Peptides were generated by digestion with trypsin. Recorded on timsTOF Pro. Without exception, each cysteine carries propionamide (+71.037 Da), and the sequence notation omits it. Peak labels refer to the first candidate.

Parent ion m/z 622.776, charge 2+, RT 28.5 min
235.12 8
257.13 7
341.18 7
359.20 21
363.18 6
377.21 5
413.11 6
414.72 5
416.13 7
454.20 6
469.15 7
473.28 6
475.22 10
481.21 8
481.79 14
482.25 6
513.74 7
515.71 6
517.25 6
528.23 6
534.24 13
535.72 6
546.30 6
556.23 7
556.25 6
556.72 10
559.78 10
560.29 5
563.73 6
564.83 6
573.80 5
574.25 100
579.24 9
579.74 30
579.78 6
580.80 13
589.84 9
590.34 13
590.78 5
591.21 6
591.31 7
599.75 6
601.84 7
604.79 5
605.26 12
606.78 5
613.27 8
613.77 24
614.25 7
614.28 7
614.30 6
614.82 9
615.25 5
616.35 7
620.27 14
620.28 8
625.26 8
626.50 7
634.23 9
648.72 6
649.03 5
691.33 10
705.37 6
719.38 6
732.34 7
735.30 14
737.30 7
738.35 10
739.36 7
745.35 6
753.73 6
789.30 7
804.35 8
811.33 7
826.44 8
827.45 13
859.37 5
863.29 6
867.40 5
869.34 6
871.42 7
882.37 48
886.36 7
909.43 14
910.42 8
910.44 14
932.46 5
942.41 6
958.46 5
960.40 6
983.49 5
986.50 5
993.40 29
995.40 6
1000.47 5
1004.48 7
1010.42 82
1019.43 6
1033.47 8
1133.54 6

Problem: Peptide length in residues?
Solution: 10 amino acid residues.

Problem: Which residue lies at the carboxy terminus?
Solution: K (lysine).

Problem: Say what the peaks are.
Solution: y3+ +PDK at 359.20, y5+ +SC at 620.27, y6+ +D at 735.30, y7+ +F at 882.37, y8+ +Q at 1010.42, y9++ +H at 574.25, b2+ +PH at 235.12, b3+ +Q at 363.18, b5+ +FD at 625.26, b7+ +SC at 886.36, y3-H2O+ at 341.18, y8-NH3+ at 993.40, prec-H2O++ at 613.77, prec-NH3++ at 614.25, internal HQFD at 528.23

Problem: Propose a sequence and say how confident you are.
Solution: PHQFDSCPDK
Certainty: confident, 99%

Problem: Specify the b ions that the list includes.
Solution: b2, b3, b5 and b7.